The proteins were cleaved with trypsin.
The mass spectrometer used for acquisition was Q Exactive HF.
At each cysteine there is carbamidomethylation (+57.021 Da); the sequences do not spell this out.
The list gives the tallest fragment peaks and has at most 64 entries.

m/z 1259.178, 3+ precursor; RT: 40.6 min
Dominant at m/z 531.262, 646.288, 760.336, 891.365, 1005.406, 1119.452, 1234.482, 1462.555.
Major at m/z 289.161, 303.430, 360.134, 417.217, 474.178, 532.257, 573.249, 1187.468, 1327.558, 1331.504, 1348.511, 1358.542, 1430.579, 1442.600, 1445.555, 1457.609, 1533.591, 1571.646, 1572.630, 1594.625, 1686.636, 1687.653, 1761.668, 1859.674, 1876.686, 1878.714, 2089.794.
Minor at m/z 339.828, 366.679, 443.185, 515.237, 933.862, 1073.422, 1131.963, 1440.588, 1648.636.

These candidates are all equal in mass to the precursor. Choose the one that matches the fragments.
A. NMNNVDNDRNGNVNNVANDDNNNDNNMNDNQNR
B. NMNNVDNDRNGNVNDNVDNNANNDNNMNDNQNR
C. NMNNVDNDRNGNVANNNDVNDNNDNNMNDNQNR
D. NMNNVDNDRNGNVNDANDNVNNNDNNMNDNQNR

B: NMNNVDNDRNGNVNDNVDNNANNDNNMNDNQNR.

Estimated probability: 0.99
Fragment matches: y2 = 289.161, b3 = 360.134, y3 = 417.217, int. NNVD = 443.185, b4 = 474.178, y4 = 531.262, b5 = 573.249, y5 = 646.288, y6 = 760.336, y7 = 891.365, y8 = 1005.406, b9 = 1073.422, y9 = 1119.452, b10 = 1187.468, y10 = 1234.482, y11-NH3 = 1331.504, y11 = 1348.511, b12 = 1358.542, b13-NH3 = 1440.588, y12-NH3 = 1445.555, b13 = 1457.609, y12 = 1462.555, y13 = 1533.591, b14 = 1571.646, y15 = 1761.668, y16-NH3 = 1859.674, y16 = 1876.686, y18 = 2089.794